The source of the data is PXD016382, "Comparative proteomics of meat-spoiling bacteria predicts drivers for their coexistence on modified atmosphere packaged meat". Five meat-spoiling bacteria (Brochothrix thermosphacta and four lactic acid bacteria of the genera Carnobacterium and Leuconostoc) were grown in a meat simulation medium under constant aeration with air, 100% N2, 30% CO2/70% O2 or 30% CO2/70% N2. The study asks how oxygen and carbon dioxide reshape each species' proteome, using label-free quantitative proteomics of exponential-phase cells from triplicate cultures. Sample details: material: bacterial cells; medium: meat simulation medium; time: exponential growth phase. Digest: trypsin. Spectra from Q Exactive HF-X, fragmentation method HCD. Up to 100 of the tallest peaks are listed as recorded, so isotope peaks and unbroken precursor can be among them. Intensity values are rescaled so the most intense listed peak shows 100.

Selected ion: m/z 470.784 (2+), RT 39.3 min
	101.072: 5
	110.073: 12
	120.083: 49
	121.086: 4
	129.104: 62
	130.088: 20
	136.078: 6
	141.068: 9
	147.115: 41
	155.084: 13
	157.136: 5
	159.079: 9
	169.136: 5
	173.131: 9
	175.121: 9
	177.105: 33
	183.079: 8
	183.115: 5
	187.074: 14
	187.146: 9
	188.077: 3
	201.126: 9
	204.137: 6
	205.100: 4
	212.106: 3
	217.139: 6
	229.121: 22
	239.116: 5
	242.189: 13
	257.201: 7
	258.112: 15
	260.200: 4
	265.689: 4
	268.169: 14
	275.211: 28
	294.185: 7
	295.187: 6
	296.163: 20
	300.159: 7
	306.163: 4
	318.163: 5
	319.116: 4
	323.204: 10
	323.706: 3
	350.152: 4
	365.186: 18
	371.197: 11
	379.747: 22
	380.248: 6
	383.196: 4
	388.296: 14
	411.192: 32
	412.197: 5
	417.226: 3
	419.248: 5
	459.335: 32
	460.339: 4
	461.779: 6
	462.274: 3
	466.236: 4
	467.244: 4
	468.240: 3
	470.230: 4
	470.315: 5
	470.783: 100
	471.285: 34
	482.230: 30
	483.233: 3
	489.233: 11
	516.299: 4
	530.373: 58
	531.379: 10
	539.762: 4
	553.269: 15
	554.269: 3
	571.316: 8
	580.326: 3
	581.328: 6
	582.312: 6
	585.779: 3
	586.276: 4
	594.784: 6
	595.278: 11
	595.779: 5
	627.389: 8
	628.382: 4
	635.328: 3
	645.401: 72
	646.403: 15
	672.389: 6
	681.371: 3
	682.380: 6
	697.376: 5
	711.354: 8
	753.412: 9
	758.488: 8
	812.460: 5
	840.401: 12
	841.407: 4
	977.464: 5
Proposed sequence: [Gln->pyro-Glu]-QALDAALKK, 0.99
Mods: cyclisation to pyroglutamate on the N-terminus; Elemental formula: C42H73N11O13; Theoretical neutral mass: 939.5389 Da; Share of listed intensity explained: 67%; Precursor neutral mass: 939.553 Da
Matched peaks: 101.072 = Q immonium, 129.104 = y1-H2O+, 130.088 = y1-NH3+, 147.115 = y1+, 155.084 = a2+, 159.079 = internal-DA-CO, 183.079 = b2+, 187.074 = internal-DA, 188.077 = internal-DA isotope, 201.126 = internal-LD-CO, 229.121 = internal-LD, 242.189 = internal-LK, 257.201 = y2-H2O+, 258.112 = internal-DAA, 265.689 = y5++, 268.169 = a3+, 275.211 = y2+, 296.163 = b3+, 300.159 = internal-ALD, 323.204 = y6++, 323.706 = y6++ isotope, 371.197 = internal-ALDA, 379.747 = y7++, 380.248 = y7++ isotope, 383.196 = a4+, 388.296 = y3+, 411.192 = b4+, 412.197 = b4+ isotope, 459.335 = y4+, 460.339 = y4+ isotope, 461.779 = precursor-H2O++, 462.274 = precursor-NH3++, 470.783 = precursor++, 471.285 = precursor++ isotope, 482.230 = b5+, 483.233 = b5+ isotope, 530.373 = y5+, 531.379 = y5+ isotope, 553.269 = b6+, 554.269 = b6+ isotope, 627.389 = y6-H2O+, 645.401 = y6+, 646.403 = y6+ isotope, 758.488 = y7+
Likely co-fragmented peptide: GFQTHEEYLMR, 3+, precursor 470.89. Ions: 175.121 = y1+, 205.100 = b2+, 306.163 = y2+, 419.248 = y3+, 582.312 = y4+, 711.354 = y5+, 840.401 = y6+, 977.464 = y7+